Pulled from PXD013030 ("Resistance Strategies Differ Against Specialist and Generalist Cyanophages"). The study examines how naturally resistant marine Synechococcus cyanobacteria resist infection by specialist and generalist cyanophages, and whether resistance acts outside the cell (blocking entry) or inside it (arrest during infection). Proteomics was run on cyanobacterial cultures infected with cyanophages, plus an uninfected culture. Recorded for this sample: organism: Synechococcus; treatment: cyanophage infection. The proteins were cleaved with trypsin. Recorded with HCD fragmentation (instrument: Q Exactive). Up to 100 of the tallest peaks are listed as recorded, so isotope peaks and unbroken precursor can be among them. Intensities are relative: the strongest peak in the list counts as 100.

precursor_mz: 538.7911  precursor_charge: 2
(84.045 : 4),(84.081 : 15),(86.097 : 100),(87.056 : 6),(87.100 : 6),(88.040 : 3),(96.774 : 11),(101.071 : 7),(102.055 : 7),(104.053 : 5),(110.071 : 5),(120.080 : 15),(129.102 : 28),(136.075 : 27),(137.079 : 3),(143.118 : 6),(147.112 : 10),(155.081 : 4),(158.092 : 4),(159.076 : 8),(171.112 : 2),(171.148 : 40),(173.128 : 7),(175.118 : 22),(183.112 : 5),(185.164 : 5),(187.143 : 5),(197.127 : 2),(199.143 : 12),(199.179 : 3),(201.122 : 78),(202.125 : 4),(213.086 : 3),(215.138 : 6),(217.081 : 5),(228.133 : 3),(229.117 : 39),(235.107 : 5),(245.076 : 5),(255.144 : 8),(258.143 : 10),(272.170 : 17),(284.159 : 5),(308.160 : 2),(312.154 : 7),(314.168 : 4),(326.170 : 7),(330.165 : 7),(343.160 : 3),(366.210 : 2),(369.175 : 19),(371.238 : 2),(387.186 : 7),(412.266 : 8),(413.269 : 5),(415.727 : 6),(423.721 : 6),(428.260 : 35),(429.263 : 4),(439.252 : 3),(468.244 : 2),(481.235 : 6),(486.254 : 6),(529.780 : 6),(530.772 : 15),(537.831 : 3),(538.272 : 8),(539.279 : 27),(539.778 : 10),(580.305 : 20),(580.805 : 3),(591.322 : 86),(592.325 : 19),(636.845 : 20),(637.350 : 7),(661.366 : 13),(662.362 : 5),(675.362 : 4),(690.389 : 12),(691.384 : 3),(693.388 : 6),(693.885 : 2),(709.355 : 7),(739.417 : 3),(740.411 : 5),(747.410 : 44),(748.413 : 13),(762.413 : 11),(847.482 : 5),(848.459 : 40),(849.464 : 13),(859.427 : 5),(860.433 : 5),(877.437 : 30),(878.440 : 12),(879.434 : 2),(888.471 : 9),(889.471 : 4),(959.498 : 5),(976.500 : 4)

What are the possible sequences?
DLTGVYGVPR - 0.99

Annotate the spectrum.
y1 = 175.118; y2 = 272.170; y3 = 371.238; y4 = 428.260; y5 = 591.322; y6 = 690.389; y7 = 747.410; y8 = 848.459; b2 = 229.117; b3 = 330.165; b4 = 387.186; b5 = 486.254; y1-NH3 = 158.092; y2-NH3 = 255.144; y8-H2O++ = 415.727; b3-H2O = 312.154; b4-H2O = 369.175; b5-H2O = 468.244; a1 = 88.040; a2 = 201.122; prec-H2O++ = 529.780; int(TG) = 159.076; int(LT-CO) = 187.143; int(VP) = 197.127; int(LT) = 215.138; int(TGV) = 258.143; immonium L/I = 86.097; immonium Y = 136.075; immonium L/I isotope = 87.100; immonium Y isotope = 137.079; a2 isotope = 202.125; y4 isotope = 429.263; y5 isotope = 592.325; y7 isotope = 748.413; y8 isotope = 849.464
Likely co-fragmented peptide: VVDTPEFIR, 2+, precursor 538.29. Ions: b2 = 199.143; b3 = 314.168; y5 = 661.366; y6 = 762.413; y7 = 877.437; y8 = 976.500